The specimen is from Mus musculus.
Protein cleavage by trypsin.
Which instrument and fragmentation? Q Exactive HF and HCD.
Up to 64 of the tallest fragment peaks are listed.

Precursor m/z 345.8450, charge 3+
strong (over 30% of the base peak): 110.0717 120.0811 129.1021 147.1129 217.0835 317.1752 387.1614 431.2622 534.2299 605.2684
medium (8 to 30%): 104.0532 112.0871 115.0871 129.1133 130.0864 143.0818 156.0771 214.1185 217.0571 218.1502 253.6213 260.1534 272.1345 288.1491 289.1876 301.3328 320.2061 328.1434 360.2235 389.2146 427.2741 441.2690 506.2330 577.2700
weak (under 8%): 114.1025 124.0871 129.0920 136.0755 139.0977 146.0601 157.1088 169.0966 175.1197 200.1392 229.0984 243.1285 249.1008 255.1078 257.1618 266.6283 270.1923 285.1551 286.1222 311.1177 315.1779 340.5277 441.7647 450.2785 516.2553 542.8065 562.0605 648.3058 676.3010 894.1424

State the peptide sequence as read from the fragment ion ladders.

With a charge of 3+, the precursor at m/z 345.8450 amounts to 1034.513 Da as a neutral molecule.

Take water plus a proton (19.018) as the start and read the y series from the C-terminus:
y1 147.1129: +128.0951 = K
y2 218.1502: +71.0373 = A
y3 289.1876: +71.0374 = A
y4 360.2235: +71.0359 = A
y5 431.2622: +71.0387 = A
Taking the last y ion from MH+ leaves 604.26 = residues left unassigned

b ions, from the N-terminus, starting at a proton (1.007):
b2 272.1345: +271.1272 = a gap that fits D + R (order open)
b3 387.1614: +115.0269 = D
b4 534.2299: +147.0685 = F
b5 605.2684: +71.0385 = A
b6 676.3010: +71.0326 = A

Result: (271.1272 Da)DFAAAAAK, incomplete where a mass is shown.

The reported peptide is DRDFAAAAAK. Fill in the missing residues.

The gap of 271.1272 is DR, calculated 271.128.
Peptide mass: 1034.515 Da (calculated).

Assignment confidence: near certain, 99%
Fragment annotation: {"147.1129": "y1 +K", "218.1502": "y2 +A", "289.1876": "y3 +A", "360.2235": "y4 +A", "431.2622": "y5 +A", "272.1345": "b2 +DR", "387.1614": "b3 +D", "534.2299": "b4 +F", "605.2684": "b5 +A", "676.3010": "b6 +A", "129.1021": "y1-18", "130.0864": "y1-17", "200.1392": "y2-18", "255.1078": "b2-17", "506.2330": "a4", "577.2700": "a5", "648.3058": "a6", "214.1185": "internal-AAA", "285.1551": "internal-AAAA", "112.0871": "imm R-17", "120.0811": "imm F", "129.1133": "imm R"}